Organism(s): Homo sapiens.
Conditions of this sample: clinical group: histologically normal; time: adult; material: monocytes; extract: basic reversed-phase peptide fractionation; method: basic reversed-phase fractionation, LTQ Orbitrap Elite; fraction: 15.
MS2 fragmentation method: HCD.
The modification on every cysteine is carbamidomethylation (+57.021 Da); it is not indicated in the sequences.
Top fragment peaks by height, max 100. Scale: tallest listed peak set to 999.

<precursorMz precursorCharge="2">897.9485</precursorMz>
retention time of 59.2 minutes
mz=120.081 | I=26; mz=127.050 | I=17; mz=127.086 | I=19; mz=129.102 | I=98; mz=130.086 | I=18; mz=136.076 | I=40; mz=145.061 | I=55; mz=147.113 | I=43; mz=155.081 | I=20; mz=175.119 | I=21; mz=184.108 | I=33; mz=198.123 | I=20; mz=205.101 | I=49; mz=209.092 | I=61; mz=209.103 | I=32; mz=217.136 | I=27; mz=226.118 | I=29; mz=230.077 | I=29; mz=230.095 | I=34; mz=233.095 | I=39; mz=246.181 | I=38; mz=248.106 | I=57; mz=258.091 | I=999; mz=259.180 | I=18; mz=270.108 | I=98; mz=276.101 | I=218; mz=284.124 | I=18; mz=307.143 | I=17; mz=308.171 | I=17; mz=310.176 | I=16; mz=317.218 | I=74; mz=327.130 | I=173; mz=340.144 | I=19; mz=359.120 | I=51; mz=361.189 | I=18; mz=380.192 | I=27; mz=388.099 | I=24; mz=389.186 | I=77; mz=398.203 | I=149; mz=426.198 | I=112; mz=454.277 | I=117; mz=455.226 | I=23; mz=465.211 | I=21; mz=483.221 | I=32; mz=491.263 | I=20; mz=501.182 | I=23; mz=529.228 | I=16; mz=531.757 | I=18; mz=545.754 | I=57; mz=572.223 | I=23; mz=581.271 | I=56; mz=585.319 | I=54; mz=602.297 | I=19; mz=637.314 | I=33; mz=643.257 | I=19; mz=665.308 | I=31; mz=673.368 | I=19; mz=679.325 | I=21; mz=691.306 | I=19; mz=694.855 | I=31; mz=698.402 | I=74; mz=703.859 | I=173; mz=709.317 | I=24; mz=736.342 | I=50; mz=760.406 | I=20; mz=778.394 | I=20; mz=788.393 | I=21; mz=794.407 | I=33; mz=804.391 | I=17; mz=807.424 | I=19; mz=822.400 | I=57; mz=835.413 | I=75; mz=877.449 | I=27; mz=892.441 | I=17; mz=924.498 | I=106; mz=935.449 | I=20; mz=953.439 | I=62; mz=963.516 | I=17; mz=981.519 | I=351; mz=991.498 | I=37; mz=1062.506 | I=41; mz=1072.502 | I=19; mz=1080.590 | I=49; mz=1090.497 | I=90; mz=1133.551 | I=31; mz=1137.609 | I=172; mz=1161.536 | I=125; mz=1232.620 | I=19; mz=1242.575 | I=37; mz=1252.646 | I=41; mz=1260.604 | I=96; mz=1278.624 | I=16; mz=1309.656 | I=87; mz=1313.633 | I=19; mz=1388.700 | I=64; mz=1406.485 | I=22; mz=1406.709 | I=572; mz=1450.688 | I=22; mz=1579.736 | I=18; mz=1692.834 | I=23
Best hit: [+43.0058]-TMLPGDGVGPELMHAVK
Conf.: high, 99%
Molecular formula: C77H127N21O24S2
Calculated monoisotopic mass: 1793.8804 Da
Protein match: Isocitrate dehydrogenase [NAD] subunit beta, mitochondrial (IDH3B, O43837)
Position in protein: 52-68
Taxon: Homo sapiens
Precursor neutral mass: 1793.882 Da
Residues whose order the peaks leave open: P10-E11
Explained peaks:
mz,ion
127.086,int(PG-CO)
129.102,y1-H2O
130.086,y1-NH3
145.061,b1
147.113,y1
155.081,int(PG)
209.103,int(HA)
230.077,int(GDG)
246.181,y2
248.106,a2
258.091,b2-H2O
270.108,int(PGD)
276.101,b2
284.124,int(GPE)
308.171,int(HAV)
317.218,y3
327.130,int(PGDG)
340.144,int(MHA)
361.189,a3
389.186,b3
426.198,int(PGDGV)
454.277,y4
483.221,int(PGDGVG)
491.263,y9^2
585.319,y5
679.325,int(PELMHA)
694.855,y14-H2O^2
698.402,y6
703.859,y14^2
760.406,y15^2
924.498,y8
963.516,y9-H2O
981.519,y9
1080.590,y10
1137.609,y11
1252.646,y12
1309.656,y13
1388.700,y14-H2O
1406.709,y14